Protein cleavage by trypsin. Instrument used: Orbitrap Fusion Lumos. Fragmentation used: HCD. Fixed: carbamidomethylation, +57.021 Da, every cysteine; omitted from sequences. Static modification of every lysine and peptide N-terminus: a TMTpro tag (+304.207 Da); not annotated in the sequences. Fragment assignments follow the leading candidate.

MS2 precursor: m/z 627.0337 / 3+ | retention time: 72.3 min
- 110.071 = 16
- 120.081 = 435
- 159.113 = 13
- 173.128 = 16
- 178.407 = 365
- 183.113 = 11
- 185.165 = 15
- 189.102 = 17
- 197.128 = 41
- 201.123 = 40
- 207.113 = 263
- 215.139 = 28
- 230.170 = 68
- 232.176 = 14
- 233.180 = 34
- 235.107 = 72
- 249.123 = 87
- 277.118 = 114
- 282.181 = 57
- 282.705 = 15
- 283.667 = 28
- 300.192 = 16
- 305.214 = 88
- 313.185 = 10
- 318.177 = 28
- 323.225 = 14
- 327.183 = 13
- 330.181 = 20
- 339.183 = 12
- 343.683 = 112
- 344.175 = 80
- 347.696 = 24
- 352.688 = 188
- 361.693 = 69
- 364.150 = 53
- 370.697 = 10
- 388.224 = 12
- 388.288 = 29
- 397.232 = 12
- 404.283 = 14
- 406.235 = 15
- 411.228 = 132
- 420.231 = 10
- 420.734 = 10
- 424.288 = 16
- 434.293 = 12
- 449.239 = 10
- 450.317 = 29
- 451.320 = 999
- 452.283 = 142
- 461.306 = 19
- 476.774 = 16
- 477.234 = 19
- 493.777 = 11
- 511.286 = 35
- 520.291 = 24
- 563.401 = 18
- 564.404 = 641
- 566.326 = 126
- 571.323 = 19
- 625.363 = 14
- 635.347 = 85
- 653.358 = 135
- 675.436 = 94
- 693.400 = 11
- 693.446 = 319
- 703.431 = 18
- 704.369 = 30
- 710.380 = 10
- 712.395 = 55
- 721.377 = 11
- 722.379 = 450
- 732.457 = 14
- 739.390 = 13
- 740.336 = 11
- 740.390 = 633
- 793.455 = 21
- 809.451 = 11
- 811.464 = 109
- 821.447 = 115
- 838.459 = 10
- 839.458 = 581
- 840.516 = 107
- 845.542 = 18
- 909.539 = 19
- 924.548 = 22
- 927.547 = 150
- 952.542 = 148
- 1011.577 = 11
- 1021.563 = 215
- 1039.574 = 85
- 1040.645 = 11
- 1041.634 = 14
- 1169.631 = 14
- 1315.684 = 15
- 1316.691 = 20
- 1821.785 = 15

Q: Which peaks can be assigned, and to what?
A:
* 451.320 = y1
* 564.404 = y2
* 282.705 = y2^2
* 693.446 = y3
* 840.516 = y4
* 927.547 = y5
* 452.283 = b1
* 566.326 = b2
* 653.358 = b3
* 740.390 = b4
* 839.458 = b5
* 952.542 = b6
* 1039.574 = b7
* 1315.684 = b9
* 434.293 = y1-NH3
* 675.436 = y3-H2O
* 909.539 = y5-H2O
* 635.347 = b3-H2O
* 722.379 = b4-H2O
* 821.447 = b5-H2O
* 1021.563 = b7-H2O
* 424.288 = a1
* 625.363 = a3
* 712.395 = a4
* 811.464 = a5
* 924.548 = a6
* 1011.577 = a7
* 173.128 = LS-CO internal
* 183.113 = LS-H2O internal
* 201.123 = LS internal
* 207.113 = SF-CO internal
* 235.107 = SF internal
* 249.123 = FE-CO internal
* 277.118 = FE internal
* 282.181 = SVL-H2O internal
* 300.192 = SVL internal
* 364.150 = SFE internal
* 477.234 = LSFE internal
* 120.081 = immonium F
* 305.214 = cleaved tag
* 1316.691 = b9 iso1

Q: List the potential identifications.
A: FNSSVLSFEIK
Match confidence: 99%

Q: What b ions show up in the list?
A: b1, b2, b3, b4, b5, b6, b7 and b9.

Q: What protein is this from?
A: TRAF-interacting protein with FHA domain-containing protein A (TIFA, Q96CG3), residues 78 to 88.

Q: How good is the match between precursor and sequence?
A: Error +2.4 ppm vs. calculated m/z 627.0322.